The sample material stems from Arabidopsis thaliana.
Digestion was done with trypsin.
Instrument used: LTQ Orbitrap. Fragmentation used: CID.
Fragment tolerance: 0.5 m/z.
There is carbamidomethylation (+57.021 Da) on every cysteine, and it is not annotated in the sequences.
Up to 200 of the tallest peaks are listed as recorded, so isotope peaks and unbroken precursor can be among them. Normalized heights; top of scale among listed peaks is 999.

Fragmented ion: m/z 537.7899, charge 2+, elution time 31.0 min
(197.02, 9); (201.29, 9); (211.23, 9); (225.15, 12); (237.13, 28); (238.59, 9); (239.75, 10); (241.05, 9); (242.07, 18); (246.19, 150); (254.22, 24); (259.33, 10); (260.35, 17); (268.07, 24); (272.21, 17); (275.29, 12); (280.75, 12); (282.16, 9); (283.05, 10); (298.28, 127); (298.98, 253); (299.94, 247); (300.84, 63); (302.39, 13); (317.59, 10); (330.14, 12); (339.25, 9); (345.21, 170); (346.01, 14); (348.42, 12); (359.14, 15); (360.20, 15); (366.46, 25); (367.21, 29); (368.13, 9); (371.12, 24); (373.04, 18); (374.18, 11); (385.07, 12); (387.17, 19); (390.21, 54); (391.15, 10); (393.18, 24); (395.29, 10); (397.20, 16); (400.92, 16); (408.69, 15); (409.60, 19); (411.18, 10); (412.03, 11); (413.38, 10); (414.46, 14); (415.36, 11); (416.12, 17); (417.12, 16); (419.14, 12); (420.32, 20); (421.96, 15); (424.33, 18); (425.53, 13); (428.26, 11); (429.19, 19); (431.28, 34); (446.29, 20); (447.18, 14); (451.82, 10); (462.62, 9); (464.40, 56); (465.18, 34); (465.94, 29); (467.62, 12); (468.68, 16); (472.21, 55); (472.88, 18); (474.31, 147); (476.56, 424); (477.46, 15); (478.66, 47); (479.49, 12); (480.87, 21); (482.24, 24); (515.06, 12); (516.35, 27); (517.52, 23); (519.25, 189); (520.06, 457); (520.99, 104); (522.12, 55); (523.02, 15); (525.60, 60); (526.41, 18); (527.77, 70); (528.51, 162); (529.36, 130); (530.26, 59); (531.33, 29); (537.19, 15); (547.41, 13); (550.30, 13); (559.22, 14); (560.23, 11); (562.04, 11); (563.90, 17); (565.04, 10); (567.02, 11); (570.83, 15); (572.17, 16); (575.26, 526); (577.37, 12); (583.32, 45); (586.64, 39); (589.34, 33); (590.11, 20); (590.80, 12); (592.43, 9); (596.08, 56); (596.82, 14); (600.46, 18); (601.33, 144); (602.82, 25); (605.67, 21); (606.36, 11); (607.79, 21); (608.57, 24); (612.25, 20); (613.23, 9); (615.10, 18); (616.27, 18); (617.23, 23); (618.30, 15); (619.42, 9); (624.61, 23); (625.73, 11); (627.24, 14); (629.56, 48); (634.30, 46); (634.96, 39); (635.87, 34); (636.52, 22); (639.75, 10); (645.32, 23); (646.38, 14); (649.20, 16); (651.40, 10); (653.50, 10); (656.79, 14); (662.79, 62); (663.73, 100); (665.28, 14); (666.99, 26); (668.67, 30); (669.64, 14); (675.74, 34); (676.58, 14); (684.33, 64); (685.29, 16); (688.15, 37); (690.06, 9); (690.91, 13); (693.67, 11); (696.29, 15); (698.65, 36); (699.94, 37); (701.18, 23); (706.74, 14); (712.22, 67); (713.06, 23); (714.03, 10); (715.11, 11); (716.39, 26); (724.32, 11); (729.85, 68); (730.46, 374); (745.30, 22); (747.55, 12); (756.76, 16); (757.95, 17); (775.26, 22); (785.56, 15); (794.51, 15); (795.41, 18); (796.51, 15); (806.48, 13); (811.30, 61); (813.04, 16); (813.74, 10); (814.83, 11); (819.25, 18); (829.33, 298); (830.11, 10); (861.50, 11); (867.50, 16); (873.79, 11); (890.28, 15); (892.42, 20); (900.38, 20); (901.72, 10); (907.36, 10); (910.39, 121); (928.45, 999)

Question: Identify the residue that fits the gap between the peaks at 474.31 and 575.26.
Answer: Delta = 100.95; match: threonine (T) (residue mass 101.05).

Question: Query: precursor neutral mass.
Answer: 1073.565 Da, i.e. (m/z − 1.00728) × 2.

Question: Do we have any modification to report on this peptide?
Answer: No, there is none to report.

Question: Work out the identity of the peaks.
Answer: y2 = 246.19, y3 = 345.21, y4 = 474.31, b5-H2O = 482.24, y5 = 575.26, b6-H2O = 583.32, b6 = 601.33, b7 = 730.46, b8 = 829.33, b9-H2O = 910.39, b9 = 928.45

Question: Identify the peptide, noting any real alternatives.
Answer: ALDSITEVVQ
Probability correct: 99%
Alternative assignments: none found